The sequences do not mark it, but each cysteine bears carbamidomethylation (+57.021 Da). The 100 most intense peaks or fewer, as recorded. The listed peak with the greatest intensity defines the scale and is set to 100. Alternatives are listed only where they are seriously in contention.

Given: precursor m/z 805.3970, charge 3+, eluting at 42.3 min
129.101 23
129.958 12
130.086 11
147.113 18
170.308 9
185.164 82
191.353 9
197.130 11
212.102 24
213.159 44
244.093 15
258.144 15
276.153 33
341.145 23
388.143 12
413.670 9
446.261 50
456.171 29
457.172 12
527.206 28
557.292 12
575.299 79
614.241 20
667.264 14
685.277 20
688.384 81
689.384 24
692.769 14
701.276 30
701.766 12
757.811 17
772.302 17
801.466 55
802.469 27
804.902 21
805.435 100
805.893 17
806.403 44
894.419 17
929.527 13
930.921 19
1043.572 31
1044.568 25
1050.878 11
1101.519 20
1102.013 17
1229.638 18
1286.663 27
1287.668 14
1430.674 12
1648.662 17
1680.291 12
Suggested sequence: IVPNEDASASGSGGENQLIEGLEK
Reliability: 0.90
Competing matches: none close
PTMs: none
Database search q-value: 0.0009
Protein match: TPX2 domain-containing protein (tpxl-1, G5EDE7)
Position in protein: 112-135
Organism: Caenorhabditis elegans
Ions assigned: 185.164 [a2], 688.384 [y6], 575.299 [y5], 801.466 [y7], 446.261 [y4], 213.159 [b2], 276.153 [y2], 1043.572 [y9], 456.171 [int PNED], 527.206 [int PNEDA], 1286.663 [y12], 802.469 [y7 M+1], 1044.568 [y9 M+1], 689.384 [y6 M+1], 212.102 [int PN], 341.145 [int PNE], 129.101 [y1-18], 1101.519 [y22^2], 614.241 [int PNEDAS], 1229.638 [y11], 147.113 [y1], 1102.013 [y22^2 M+1], 258.144 [y2-18], 244.093 [int NE], 1287.668 [y12 M+1], 929.527 [y8], 557.292 [y5-18], 457.172 [int PNED M+1], 197.130 [int VP], 130.086 [y1-17]

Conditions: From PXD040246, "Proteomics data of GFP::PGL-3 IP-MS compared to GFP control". The sample under study is from Caenorhabditis elegans. Sample conditions: material: embryos; treatment: heat stress (26 °C); extract: GFP-Trap immunoprecipitation. Cleaved with trypsin. Mass spectrometer Orbitrap Exploris 480, fragmentation HCD.